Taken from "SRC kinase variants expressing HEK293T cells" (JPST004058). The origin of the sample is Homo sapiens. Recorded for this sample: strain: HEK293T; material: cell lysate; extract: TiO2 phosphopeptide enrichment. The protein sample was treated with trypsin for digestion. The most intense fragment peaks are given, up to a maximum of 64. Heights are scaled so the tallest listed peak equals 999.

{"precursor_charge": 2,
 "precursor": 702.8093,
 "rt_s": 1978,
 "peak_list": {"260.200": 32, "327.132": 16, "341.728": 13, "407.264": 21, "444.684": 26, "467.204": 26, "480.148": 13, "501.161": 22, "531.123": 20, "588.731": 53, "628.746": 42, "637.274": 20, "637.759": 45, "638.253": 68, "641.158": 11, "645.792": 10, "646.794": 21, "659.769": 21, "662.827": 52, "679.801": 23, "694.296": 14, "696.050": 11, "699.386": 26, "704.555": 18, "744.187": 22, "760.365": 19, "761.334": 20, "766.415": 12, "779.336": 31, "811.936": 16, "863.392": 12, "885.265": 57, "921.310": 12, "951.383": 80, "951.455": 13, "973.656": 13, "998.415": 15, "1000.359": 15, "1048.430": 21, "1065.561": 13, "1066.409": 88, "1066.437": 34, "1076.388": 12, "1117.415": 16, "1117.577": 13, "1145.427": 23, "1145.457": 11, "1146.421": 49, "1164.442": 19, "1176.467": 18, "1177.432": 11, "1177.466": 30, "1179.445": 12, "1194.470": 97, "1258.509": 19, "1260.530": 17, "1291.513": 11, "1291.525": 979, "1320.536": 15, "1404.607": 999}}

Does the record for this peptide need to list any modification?
Yes. On the peptide: phosphorylation on Y7.

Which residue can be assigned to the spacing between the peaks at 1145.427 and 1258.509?
They sit 113.082 apart, and that matches leucine or isoleucine (L/I) (residue mass 113.084).

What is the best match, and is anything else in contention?
* IPQDGDY[Phospho]EFLK: very strong

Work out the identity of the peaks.
260.200: y2 | 407.264: y3 | 588.731: y9-H2O 2+ | 637.759: y10-NH3 2+ | 694.296: parent-NH3 2+ | 761.334: y5-H2O | 779.336: y5 | 951.383: y7 | 1066.409: y8 | 1145.427: b9 | 1176.467: y9-H2O | 1177.432: y9-NH3 | 1194.470: y9 | 1258.509: b10 | 1291.525: y10 | 1404.607: parent

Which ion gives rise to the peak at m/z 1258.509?
m/z 1258.509 is labelled b10, which refers to the first 10 residues (IPQDGDYEFL), charge 1+.